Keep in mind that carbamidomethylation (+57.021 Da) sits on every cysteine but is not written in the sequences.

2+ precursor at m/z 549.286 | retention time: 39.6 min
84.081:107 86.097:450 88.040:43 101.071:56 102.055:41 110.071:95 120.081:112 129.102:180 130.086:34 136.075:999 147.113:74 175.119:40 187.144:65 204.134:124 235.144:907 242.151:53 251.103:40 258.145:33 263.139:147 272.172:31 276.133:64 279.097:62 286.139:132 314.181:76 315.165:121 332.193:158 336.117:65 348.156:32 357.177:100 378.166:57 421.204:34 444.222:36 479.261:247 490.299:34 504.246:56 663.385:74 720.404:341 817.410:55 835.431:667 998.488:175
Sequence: VYDGLAFQGK (prob. 99%)
Elemental formula: C51H76N12O15; Explained intensity: 91%; Bond coverage: 8 of 9; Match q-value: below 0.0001; Residues the ladder does not order: L5-A6
Peak labels: {"immonium K-NH3": 84.08, "immonium L/I": 86.10, "immonium D": 88.04, "immonium Q": 101.07, "immonium F": 120.08, "y1-H2O": 129.10, "y1-NH3": 130.09, "immonium Y": 136.08, "y1": 147.11, "y2": 204.13, "a2": 235.14, "GLA internal": 242.15, "YD-CO internal": 251.10, "b2": 263.14, "FQ internal": 276.13, "YD internal": 279.10, "DGL internal": 286.14, "y3-H2O": 314.18, "y3-NH3": 315.17, "y3": 332.19, "YDG internal": 336.12, "DGLA internal": 357.18, "b3": 378.17, "y4": 479.26, "y6": 663.39, "y7": 720.40, "y8": 835.43, "y9": 998.49}

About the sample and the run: Organism of origin: Sordaria macrospora. Experimental condition: strain: R19027 (wild type); genotype: wild type; genome: PRJNA391581; material: mycelium; time: 7 days; medium: BMM liquid medium; method: trypsin digestion, pH 8. The proteins had been digested by trypsin.